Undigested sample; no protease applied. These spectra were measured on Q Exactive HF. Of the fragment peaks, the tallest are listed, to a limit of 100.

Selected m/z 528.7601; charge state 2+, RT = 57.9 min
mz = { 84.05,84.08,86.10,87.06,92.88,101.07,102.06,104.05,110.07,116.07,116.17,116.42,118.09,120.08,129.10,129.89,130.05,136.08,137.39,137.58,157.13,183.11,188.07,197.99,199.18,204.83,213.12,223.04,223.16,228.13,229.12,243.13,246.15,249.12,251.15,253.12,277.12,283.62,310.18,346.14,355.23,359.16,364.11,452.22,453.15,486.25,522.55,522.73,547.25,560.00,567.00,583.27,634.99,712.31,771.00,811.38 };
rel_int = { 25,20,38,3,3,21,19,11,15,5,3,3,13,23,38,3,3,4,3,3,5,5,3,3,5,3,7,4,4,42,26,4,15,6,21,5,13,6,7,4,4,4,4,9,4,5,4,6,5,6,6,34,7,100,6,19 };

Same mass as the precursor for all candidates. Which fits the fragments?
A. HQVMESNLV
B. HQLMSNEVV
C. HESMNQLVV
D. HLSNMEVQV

The answer is D. Number of matched b and y ions: 2 for A, 1 for B, 1 for C and 7 for D.

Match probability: 0.99
Identified fragments: y1+ at 118.09 | y2+ at 246.15 | b2+ at 251.15 | b4+ at 452.22 | b5+ at 583.27 | b6+ at 712.31 | b7+ at 811.38 | y2-H2O+ at 228.13 | y2-NH3+ at 229.12 | b5-NH3++ at 283.62 | a2+ at 223.16 | Imm-E-H2O at 84.05 | Imm-L/I at 86.10 | Imm-N at 87.06 | Imm-Q at 101.07 | Imm-E at 102.06 | Imm-M at 104.05 | Imm-H at 110.07